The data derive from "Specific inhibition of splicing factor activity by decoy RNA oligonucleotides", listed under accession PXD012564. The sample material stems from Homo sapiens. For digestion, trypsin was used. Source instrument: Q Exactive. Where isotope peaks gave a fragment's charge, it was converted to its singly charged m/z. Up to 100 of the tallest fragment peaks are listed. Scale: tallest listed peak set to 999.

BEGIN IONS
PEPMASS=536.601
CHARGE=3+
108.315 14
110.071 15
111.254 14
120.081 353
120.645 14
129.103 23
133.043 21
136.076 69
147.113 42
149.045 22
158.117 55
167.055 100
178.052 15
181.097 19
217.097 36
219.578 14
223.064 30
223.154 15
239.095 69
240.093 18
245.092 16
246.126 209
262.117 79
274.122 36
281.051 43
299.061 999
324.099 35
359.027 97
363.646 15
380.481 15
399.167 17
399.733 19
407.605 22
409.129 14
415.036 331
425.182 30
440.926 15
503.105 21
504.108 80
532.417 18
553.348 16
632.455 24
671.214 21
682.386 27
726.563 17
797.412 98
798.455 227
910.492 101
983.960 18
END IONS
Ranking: {"FNYC[+57.0215]ILDEGHVIK": "high"}
Molecular formula: C73H110N18O21S
Calculated mass: 1606.7814 Da
Intensity explained: 25%
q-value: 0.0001
Protein: TATA-binding protein-associated factor 172 (BTAF1, O14981)
Observed mass: 1606.781 Da
Order not fixed by the main ion series: F1-N2, C4-I5, G9-I12
Fragment annotation: [(110.071, "Imm-H"), (120.081, "Imm-F"), (129.103, "y1-H2O"), (133.043, "Imm-C(cam)"), (136.076, "Imm-Y"), (147.113, "y1"), (245.092, "b2-NH3"), (262.117, "b2"), (425.182, "b3"), (553.348, "y5"), (682.386, "y6"), (797.412, "y7"), (910.492, "y8")]